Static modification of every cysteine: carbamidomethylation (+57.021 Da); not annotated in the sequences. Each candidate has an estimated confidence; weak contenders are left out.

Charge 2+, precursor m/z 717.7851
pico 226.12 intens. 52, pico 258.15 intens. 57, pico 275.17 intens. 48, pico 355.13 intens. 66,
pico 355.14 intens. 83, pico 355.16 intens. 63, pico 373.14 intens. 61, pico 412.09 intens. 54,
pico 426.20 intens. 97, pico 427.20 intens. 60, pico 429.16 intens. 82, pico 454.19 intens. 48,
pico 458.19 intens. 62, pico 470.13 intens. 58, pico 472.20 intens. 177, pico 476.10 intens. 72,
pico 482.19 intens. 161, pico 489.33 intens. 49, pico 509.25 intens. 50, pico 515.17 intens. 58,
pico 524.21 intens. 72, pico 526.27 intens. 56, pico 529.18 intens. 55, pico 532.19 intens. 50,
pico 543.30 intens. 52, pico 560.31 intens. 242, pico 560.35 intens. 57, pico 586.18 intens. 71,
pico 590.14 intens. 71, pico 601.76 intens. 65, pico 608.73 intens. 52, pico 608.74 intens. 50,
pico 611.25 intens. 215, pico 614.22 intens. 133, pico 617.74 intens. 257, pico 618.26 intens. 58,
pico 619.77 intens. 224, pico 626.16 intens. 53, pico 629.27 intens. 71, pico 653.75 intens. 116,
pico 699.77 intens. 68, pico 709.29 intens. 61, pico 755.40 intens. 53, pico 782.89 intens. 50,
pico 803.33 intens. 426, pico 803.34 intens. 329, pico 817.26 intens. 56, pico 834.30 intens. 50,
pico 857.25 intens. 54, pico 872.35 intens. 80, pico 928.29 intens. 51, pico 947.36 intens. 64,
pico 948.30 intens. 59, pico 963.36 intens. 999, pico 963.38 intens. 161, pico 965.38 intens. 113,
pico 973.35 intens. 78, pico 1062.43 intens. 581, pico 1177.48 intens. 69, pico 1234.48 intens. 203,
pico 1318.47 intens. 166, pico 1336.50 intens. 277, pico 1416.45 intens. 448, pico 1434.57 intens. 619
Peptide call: EAGDVCY[Phospho]ADVQK
Est. probability: 0.99
Next best: -
Mods: phosphorylation on Y7
Chemical formula: C56H88N15O25PS
Precursor mass error: +1.6 ppm
Intensity explained: 43%
Bonds covered: 7 of 11
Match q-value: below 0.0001
Neutral mass: 1433.556 Da
Order taken from the database: E1-A2, A8-V10, Q11-K12
Peaks accounted for: 275.17 -> y2; 560.31 -> y5; 803.33 -> y6; 963.36 -> y7; 482.19 -> y7++; 1062.43 -> y8; 1177.48 -> y9; 1234.48 -> y10; 617.74 -> y10++; 373.14 -> b4; 472.20 -> b5; 258.15 -> y2-NH3; 608.74 -> y10-H2O++; 355.13 -> b4-H2O; 454.19 -> b5-H2O; 614.22 -> b6-H2O; 857.25 -> b7-H2O; 928.29 -> b8-H2O

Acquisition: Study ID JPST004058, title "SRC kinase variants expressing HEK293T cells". Organism of origin: Homo sapiens. Recorded for this sample: strain: HEK293T; material: cell lysate; extract: TiO2 phosphopeptide enrichment. The proteins had been digested by trypsin.